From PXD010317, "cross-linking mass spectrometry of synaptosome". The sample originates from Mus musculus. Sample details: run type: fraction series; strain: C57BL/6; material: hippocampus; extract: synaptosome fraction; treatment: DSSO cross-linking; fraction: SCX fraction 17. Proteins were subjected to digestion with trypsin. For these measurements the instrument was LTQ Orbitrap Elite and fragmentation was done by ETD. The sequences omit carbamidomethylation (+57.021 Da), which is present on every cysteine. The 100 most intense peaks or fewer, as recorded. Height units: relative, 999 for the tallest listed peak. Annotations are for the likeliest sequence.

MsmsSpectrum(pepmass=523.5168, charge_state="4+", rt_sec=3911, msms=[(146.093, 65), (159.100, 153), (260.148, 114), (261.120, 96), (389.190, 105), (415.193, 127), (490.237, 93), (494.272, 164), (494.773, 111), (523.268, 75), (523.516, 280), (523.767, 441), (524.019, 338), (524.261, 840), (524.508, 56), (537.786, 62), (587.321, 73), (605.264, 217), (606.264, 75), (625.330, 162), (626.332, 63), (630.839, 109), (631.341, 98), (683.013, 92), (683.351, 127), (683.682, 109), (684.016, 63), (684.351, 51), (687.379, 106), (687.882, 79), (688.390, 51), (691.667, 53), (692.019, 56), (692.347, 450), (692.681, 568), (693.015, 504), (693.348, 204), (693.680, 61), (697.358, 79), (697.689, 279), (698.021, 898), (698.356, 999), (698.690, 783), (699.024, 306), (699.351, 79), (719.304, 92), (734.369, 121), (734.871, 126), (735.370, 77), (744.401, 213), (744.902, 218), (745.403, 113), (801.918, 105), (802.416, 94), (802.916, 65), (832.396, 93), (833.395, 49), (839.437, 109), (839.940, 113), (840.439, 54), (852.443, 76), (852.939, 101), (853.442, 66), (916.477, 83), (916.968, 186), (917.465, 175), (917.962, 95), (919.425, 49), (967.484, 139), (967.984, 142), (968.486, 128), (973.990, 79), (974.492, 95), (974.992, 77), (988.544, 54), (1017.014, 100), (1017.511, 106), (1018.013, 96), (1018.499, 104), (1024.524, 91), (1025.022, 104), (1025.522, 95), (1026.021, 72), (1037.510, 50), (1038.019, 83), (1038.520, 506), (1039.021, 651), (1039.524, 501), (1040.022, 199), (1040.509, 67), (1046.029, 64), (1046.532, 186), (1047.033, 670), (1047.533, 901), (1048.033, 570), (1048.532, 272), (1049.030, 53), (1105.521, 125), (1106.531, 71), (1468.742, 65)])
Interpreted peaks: z1 (159.10), z2 (260.15), z3 (389.19), z4 (490.24), z5 (605.26), z6 (719.30), z7 (832.40), z8 (919.43), z10 (1105.52), z13(2+) (734.37), z15(2+) (839.44), z17(2+) (916.48), z18(2+) (973.99), c1 (146.09), c2 (261.12), c4 (415.19), c6 (625.33), c9(2+) (494.27), c10(2+) (537.79), c11(2+) (587.32), c12(2+) (630.84), c14(2+) (744.40), c15(2+) (801.92), c16(2+) (852.44), c17(2+) (916.97), c18(2+) (967.48), z7+H (833.40), z10+H (1106.53), z13+H (1468.74), prec(4+) (523.52), prec(3+) (697.69), prec(2+) (1046.03), c9(2+)+i (494.77), prec(4+)+i (523.77), prec(4+)+2i (524.02), z5+i (606.26), c6+i (626.33), c12(2+)+i (631.34), z13(2+)+i (734.87), z13(2+)+2i (735.37), c14(2+)+i (744.90), c14(2+)+2i (745.40), c15(2+)+i (802.42), c15(2+)+2i (802.92), z15(2+)+i (839.94), z15(2+)+2i (840.44), c16(2+)+i (852.94), c16(2+)+2i (853.44), c17(2+)+i (917.47), c17(2+)+2i (917.96), c18(2+)+i (967.98), c18(2+)+2i (968.49), z18(2+)+i (974.49), z18(2+)+2i (974.99)
Assignment: QDGPLPKPHSVSLNDTETR (99%)
Mods: none
Monoisotopic mass: 2090.0392 Da
Mass error: -0.5 ppm
Explained intensity: 35%
Backbone bonds with an ion: 14 of 18
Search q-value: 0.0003
Protein: Vesicle-associated membrane protein-associated protein A (Vapa, Q9WV55)
Taxon: Mus musculus
Stretches of unproven order: G3-P4, L5-P6, K7-H9